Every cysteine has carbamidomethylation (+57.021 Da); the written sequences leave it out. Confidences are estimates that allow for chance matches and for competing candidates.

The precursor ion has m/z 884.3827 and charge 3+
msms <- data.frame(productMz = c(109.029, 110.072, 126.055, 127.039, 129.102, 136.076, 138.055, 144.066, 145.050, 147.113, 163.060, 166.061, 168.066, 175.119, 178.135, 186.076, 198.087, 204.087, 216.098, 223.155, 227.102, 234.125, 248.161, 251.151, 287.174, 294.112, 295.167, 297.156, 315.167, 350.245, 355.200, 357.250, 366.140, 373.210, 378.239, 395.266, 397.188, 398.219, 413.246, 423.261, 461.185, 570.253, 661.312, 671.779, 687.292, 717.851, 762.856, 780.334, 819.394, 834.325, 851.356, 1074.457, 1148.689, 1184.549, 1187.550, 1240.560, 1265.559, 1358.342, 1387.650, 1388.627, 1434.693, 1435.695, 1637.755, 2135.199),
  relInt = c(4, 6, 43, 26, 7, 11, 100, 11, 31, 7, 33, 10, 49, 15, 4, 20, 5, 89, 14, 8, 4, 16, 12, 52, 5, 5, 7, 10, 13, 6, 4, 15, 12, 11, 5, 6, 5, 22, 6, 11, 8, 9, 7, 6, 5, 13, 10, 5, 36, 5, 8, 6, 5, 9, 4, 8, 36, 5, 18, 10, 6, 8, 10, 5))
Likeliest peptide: LHFCEVSSN(HexNAc2Hex5)ITK
Match probability: 90%
Other possibilities: none
Formula: C108H175N19O55S; Theoretical neutral mass: 2650.1202 Da; Error: +2.3 ppm
What each peak is:
110.07,immonium H
129.10,y1-H2O
138.06,HexNAc fragment
144.07,HexNAc fragment
147.11,y1
168.07,HexNAc-2H2O
186.08,HexNAc-H2O
204.09,HexNAc
223.16,a2
248.16,y2
251.15,b2
297.16,internal SNI-H2O
315.17,internal SNI
366.14,HexHexNAc
398.22,b3
661.31,y11 2+
687.29,b5
717.85,Y0 2+
819.39,Y1 2+
1074.46,b9
1184.55,y10
1187.55,b10
1434.69,Y0
1435.70,Y0 M+1

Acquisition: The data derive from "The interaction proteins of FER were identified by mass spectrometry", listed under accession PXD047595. Sample source (organism): Arabidopsis thaliana. Recorded for this sample: genotype: FER-GFP transgenic; treatment: FER-GFP pull-down. Peptides were generated by digestion with trypsin. Recorded with HCD fragmentation (instrument: Q Exactive Plus).